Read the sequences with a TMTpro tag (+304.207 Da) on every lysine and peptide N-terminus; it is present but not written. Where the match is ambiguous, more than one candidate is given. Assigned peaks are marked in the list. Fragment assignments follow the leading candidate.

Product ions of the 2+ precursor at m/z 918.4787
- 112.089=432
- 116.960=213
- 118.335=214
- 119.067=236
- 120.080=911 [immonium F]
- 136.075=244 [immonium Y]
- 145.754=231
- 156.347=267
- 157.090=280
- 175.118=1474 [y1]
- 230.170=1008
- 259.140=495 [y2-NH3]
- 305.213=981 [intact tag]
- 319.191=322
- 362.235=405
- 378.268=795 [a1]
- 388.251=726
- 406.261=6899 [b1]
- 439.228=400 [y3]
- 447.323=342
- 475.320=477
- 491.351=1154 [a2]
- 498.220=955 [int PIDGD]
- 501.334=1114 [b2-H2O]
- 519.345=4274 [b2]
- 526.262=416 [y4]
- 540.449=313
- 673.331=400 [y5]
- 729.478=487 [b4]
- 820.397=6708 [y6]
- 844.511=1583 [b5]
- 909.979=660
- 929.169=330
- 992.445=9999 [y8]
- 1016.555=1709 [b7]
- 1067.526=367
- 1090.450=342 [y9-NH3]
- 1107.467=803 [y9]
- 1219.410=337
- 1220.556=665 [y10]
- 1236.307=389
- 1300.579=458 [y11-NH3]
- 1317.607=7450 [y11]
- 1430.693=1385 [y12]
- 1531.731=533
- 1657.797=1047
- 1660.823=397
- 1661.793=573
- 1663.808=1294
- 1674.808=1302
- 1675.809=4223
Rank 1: TIPIDGDFFSYTR (0.99)
Mods: only the fixed ones; Monoisotopic mass: 1834.9426 Da; Intensity explained: 75%; Backbone bonds with an ion: 10 of 12; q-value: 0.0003; Species: Mus musculus; Residues whose order the peaks leave open: G6-D7, Y11-T12

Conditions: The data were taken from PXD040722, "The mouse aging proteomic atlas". The sample was sourced from Mus musculus. Proteomic atlas of aging across eight mouse tissues (aorta, brain, heart, kidney, liver, lung, gastrocnemius muscle, abdominal skin) from male mice aged 6, 15, 24 and 30 months, with 4 biological replicates per age. Whole-tissue lysates and, for five tissues, a low-soluble protein-enriched fraction were analysed with TMT16plex labelling, so each multiplexed run combines all ages. Sample conditions: strain: C57BL/6J; genotype: wild type; mixed in run: ages 6, 15, 24 and 30 months. Protein cleavage by trypsin. Run on Orbitrap Fusion Lumos.